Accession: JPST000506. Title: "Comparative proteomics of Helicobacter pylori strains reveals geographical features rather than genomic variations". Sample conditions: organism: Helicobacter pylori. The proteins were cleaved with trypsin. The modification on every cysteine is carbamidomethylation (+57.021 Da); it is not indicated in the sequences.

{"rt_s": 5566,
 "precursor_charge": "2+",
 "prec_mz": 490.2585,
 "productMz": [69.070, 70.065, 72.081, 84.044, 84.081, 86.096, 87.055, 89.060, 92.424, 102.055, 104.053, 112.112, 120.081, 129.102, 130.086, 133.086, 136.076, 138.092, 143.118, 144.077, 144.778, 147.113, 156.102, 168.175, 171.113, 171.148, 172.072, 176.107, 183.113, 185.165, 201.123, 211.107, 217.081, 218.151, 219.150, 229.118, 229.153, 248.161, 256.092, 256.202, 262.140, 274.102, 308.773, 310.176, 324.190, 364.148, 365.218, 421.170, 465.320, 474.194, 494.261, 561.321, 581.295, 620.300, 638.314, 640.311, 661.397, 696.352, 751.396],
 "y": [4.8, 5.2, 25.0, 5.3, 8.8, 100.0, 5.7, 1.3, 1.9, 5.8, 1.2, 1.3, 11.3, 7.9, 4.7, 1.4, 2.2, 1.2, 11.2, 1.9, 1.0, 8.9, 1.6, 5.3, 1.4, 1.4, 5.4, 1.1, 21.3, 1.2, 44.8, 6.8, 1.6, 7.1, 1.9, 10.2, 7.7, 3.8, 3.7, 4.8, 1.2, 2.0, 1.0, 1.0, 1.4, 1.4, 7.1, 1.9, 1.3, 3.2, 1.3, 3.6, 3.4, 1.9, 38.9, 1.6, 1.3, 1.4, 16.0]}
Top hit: EVIGSEFAK
Confidence: almost certain
Competing matches: none
PTMs: none | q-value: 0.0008 | Protein's organism: Helicobacter pylori | Stretches of unproven order: E1-V2
Peak annotations: {"imm(V)": 72.081, "imm(E-H2O)": 84.044, "imm(K-NH3)": 84.081, "imm(L/I)": 86.096, "a1+": 102.055, "imm(F)": 120.081, "y1-H2O+": 129.102, "y1-NH3+": 130.086, "int. IG-CO": 143.118, "y1+": 147.113, "int. IG": 171.113, "a2+": 201.123, "b2-H2O+": 211.107, "int. SE": 217.081, "y2+": 218.151, "b2+": 229.118, "int. GSE-H2O": 256.092, "int. GSE": 274.102, "b3-H2O+": 324.190, "int. SEF": 364.148, "y3+": 365.218, "int. GSEF": 421.170, "y4+": 494.261, "y5+": 581.295, "y6-H2O+": 620.300, "y6+": 638.314, "y7+": 751.396}